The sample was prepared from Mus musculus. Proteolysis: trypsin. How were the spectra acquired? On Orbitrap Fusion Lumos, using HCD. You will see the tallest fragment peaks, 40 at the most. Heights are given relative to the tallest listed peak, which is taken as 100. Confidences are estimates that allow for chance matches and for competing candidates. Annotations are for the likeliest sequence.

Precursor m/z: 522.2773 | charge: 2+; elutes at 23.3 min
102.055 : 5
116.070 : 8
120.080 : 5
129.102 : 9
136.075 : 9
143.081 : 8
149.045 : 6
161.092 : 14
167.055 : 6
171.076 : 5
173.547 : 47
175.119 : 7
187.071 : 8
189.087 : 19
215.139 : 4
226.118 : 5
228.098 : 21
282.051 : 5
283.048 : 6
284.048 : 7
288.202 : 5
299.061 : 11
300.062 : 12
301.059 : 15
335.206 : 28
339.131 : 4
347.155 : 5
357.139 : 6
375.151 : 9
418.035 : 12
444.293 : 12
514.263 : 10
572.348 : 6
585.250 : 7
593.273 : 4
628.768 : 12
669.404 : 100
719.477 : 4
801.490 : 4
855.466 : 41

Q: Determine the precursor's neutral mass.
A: In daltons, 1042.540, from (m/z − 1.00728) × 2.

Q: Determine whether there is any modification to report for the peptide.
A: No, none.

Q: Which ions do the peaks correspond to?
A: {"y1": 175.12, "y2": 288.20, "y4": 444.29, "y5": 572.35, "y6": 669.40, "y6(2+)": 335.21, "y8": 855.47, "b2": 189.09, "b4": 375.15, "b2-H2O": 171.08, "b3-H2O": 228.10, "b4-H2O": 357.14, "a2": 161.09, "a4": 347.16, "internal GE": 187.07, "internal PQ": 226.12, "immonium E": 102.06}

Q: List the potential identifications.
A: STGEPQGVIR, probability 0.99

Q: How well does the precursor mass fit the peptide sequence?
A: The theoretical value, m/z 522.2776, yields a relative error of -0.6 ppm.